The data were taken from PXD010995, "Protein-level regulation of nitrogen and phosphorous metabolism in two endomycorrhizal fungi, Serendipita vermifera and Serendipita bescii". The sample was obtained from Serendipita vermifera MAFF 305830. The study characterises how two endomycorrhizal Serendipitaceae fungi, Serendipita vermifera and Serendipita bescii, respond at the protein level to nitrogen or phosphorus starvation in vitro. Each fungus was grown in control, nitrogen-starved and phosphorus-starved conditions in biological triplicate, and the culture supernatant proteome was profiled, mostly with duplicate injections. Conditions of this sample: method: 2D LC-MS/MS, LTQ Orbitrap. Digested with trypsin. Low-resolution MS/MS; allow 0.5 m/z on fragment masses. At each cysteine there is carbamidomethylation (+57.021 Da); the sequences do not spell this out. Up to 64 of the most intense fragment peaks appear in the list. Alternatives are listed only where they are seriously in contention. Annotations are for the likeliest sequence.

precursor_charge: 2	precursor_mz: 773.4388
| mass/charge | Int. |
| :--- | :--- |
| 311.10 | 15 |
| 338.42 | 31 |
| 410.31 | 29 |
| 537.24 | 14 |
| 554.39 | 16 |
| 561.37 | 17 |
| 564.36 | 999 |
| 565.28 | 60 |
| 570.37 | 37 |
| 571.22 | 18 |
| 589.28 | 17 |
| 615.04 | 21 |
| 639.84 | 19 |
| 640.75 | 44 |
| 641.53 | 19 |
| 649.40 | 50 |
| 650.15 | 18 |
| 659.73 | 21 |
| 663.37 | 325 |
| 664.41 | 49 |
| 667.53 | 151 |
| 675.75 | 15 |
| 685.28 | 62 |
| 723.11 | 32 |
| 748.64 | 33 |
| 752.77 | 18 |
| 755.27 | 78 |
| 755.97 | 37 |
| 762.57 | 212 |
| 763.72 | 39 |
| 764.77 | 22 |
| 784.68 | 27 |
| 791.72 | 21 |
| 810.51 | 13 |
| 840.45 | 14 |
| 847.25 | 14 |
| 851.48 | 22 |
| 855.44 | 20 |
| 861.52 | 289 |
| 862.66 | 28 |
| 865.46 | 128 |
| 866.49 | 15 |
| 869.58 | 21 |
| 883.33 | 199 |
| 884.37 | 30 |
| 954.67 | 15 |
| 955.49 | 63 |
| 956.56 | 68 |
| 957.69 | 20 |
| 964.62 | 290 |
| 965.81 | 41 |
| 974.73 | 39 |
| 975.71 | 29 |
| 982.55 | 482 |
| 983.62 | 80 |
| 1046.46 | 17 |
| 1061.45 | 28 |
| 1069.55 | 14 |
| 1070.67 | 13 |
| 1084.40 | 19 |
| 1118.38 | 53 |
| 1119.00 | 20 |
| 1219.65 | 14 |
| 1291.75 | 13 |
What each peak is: y2 = 338.42, y4 = 564.36, y5 = 663.37, y6 = 762.57, y7 = 861.52, y8 = 974.73, b8 = 685.28, b10 = 883.33, b11 = 982.55, y8-H2O = 956.56, b5-H2O = 410.31, b8-H2O = 667.53, b10-H2O = 865.46, b11-H2O = 964.62, y4 isotope = 565.28, y5 isotope = 664.41, y6 isotope = 763.72, y7 isotope = 862.66, b10-H2O isotope = 866.49, b10 isotope = 884.37, b11-H2O isotope = 965.81, y8 isotope = 975.71, b11 isotope = 983.62
Best candidate: LAAATGSIVVVPQ(+0.98)YR [95%]
Elemental formula: C70H116N18O21
Precursor error: +4.4 ppm
Explained intensity: 79%
Species: Serendipita vermifera
Order not shown by the fragments: L1-S7, P12-Q13, Y14-R15